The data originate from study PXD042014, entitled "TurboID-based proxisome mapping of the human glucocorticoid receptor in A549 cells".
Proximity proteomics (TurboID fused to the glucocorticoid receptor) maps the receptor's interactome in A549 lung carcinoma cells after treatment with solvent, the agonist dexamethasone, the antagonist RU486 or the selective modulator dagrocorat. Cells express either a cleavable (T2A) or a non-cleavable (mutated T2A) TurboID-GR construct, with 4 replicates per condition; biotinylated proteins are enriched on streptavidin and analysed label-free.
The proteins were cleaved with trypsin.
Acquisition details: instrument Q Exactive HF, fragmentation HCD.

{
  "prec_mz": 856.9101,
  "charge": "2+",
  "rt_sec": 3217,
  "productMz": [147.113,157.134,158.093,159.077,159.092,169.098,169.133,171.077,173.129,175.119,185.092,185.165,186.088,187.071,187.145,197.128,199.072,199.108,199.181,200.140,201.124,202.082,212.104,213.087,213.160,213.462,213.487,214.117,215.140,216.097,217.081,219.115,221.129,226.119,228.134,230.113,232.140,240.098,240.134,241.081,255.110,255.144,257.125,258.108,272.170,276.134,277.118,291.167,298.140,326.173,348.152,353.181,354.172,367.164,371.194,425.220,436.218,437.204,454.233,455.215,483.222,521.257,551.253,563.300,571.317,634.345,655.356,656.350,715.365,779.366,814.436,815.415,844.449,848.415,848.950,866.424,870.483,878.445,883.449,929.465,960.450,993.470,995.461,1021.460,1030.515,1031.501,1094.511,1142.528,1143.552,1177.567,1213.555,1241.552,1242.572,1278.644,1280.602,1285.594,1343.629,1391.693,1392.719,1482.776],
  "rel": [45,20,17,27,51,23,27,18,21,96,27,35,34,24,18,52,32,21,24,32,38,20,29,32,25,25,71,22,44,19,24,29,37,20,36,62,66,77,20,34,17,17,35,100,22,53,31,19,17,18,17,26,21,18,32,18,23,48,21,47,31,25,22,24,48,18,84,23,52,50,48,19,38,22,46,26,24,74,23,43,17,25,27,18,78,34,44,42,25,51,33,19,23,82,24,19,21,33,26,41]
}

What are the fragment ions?
158.09 = y1-NH3, 175.12 = y1, 230.11 = a2, 240.10 = b2-H2O, 241.08 = b2-NH3, 258.11 = b2, 353.18 = b3-H2O, 354.17 = b3-NH3, 371.19 = b3, 454.23 = b4-H2O, 455.22 = b4-NH3, 563.30 = y4, 779.37 = y6, 878.45 = y7, 993.47 = y8, 1030.52 = y9-CH4SO, 1094.51 = y9, 1278.64 = y11-CH4SO, 1391.69 = b12

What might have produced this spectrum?
QEITFTDVSEQLM[Oxidation]R (confidence 0.99)

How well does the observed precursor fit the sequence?
With a calculated m/z of 856.9116, the error comes to -1.8 ppm.

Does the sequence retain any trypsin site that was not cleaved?
Zero.

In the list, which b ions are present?
b2, b3 and b12.